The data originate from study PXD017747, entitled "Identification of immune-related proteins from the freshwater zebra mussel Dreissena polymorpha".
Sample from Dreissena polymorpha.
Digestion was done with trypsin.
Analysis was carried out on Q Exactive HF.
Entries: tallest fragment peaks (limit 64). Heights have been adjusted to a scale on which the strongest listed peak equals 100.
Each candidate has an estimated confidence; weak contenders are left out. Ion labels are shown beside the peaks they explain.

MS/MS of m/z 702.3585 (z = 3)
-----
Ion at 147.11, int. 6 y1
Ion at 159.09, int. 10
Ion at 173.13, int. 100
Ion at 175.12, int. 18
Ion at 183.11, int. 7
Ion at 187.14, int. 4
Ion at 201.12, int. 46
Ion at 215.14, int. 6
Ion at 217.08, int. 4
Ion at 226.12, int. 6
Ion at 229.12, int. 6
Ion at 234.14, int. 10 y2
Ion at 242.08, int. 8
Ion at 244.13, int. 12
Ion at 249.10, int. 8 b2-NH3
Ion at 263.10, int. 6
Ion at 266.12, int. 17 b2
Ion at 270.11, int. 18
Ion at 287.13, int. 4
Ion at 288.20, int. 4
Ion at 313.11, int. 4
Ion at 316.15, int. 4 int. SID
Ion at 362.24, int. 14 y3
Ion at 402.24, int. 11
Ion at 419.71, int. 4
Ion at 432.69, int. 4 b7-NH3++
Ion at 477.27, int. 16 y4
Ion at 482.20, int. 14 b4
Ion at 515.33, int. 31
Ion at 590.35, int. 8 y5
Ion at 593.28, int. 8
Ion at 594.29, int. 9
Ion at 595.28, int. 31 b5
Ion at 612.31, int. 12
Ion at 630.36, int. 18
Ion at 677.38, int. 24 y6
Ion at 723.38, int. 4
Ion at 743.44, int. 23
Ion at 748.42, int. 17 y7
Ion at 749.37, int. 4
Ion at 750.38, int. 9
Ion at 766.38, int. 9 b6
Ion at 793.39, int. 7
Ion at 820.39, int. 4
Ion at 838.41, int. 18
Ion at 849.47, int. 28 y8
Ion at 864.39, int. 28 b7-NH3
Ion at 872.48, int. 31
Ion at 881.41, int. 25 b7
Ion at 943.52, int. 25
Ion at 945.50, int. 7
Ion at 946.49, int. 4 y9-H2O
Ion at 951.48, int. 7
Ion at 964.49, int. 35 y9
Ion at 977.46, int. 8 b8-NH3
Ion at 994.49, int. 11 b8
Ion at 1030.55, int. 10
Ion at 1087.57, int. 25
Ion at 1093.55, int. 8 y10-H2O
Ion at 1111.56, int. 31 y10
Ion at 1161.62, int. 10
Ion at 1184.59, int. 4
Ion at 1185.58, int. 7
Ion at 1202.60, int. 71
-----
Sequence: HQSELK(carb)DIFDTASIDKSK
P(correct): 0.90
Chemical formula: C90H145N25O33
Calculated mass: 2104.0437 Da
Precursor mass error: +4.7 ppm
Matched intensity: 37%
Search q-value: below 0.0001
Order taken from the database: H1-Q2, S3-E4